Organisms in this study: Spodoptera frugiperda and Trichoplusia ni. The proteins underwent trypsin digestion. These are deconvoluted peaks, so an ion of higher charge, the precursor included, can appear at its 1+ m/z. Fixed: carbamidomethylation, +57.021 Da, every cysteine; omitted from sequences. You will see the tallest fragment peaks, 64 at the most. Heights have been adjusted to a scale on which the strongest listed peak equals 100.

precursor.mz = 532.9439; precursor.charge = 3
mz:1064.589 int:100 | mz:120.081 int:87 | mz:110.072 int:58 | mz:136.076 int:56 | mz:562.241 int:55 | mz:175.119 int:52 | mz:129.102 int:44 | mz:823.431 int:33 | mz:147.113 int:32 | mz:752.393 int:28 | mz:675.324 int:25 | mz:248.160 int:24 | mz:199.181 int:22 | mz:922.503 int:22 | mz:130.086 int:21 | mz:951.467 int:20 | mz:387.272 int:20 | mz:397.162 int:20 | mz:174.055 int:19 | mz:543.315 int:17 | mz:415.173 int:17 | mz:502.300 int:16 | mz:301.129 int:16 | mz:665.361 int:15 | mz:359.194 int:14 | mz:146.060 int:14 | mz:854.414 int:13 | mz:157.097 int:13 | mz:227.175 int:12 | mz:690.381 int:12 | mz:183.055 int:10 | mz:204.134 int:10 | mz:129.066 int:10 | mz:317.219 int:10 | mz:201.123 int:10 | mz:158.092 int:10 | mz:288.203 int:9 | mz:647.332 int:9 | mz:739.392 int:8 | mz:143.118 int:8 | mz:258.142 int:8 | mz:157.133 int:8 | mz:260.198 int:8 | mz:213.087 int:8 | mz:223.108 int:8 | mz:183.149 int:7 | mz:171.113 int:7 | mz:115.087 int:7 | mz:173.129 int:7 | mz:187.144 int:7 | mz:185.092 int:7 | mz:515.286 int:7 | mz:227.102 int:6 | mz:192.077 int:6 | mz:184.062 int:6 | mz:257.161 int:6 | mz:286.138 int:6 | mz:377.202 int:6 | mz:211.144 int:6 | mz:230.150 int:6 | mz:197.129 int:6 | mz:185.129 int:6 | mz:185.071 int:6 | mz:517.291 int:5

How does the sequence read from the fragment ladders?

At charge 3+, a precursor m/z of 532.9439 gives a neutral mass of 1595.810 Da.

y ions, from the C-terminus, starting at water plus a proton (19.018):
y1 175.119: +156.101 = R
y3 387.272: +212.153 = maybe L/I + V; order not shown
y4 502.300: +115.028 = D
y5 665.361: +163.061 = Y
y6 752.393: +87.032 = S
y7 823.431: +71.038 = A
y8 922.503: +99.072 = V
From the final y ion to the full peptide (MH+): 674.31 = a gap (residues unknown)

b ladder as read from the N-terminus, with a proton (1.007) as the base:
b2 301.129: +300.122 = maybe H + Y, or N + W; order not shown
b3 415.173: +114.044 = N
b4 562.241: +147.068 = F
b5 675.324: +113.083 = L/I

Partial sequence: [300.122 Da]NFLVASYD[212.153 Da]R. L stands for leucine or isoleucine, which have the same mass.

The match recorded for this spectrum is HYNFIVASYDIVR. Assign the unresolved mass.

Gap 300.122 -> HY (300.122)
Gap 212.153 -> IV (212.152)
Peptide mass: 1595.810 Da (calculated).

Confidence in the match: high
Peak annotations: [(175.119, "y(1) +R"), (387.272, "y(3) +IV"), (502.300, "y(4) +D"), (665.361, "y(5) +Y"), (752.393, "y(6) +S"), (823.431, "y(7) +A"), (922.503, "y(8) +V"), (301.129, "b(2) +HY"), (415.173, "b(3) +N"), (562.241, "b(4) +F"), (675.324, "b(5) +I"), (158.092, "y(1)-NH3"), (257.161, "y(2)-NH3"), (397.162, "b(3)-H2O"), (647.332, "a(5)"), (143.118, "internal VA-CO"), (171.113, "internal VA"), (258.142, "internal VAS"), (110.072, "imm. H"), (120.081, "imm. F"), (136.076, "imm. Y")]